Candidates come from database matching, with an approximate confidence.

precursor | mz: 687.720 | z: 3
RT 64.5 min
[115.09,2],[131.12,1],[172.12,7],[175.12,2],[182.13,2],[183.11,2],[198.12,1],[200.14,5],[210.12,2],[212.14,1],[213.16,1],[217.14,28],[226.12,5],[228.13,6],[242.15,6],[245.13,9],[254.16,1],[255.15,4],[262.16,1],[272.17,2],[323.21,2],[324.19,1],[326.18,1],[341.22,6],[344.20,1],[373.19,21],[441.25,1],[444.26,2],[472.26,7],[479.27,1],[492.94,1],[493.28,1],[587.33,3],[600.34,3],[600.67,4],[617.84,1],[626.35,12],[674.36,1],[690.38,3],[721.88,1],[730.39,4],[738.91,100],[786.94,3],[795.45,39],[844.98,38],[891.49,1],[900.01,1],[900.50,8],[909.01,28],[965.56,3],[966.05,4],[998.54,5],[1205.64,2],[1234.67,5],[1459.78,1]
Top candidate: MLQVLPQPRPNLSPFAPR (confidence 0.99)
Mods: none
Elemental formula: C94H153N27O23S
Backbone bonds with an ion: 12 of 17
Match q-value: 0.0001
Species: Dehalobacter restrictus
Stretches of unproven order: P8-R9, P10-L12, P14-A16
Peak assignments:
175.12  y1 +R
272.17  y2 +P
587.33  y5 +PFA
674.36  y6 +S
998.54  y9 +PNL
626.35  y11 2+ +PR
690.38  y12 2+ +Q
738.91  y13 2+ +P
795.45  y14 2+ +L
844.98  y15 2+ +V
909.01  y16 2+ +Q
965.56  y17 2+ +L
245.13  b2 +ML
373.19  b3 +Q
472.26  b4 +V
254.16  y2-H2O
255.15  y2-NH3
326.18  y3-NH3
1234.67  y11-NH3
617.84  y11-NH3 2+
1459.78  y13-NH3
730.39  y13-NH3 2+
786.94  y14-NH3 2+
900.01  y16-H2O 2+
900.50  y16-NH3 2+
217.14  a2
444.26  a4
198.12  PQ-CO internal
200.14  QV-CO internal
213.16  VL internal
226.12  PQ internal
228.13  QV internal
242.15  LQ internal
341.22  LQV internal
479.27  PQPR internal
966.05  y17 2+ isotope

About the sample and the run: Biological source: Dehalobacter restrictus. enzyme=trypsin. Spectra from Orbitrap Exploris 480, fragmentation method HCD.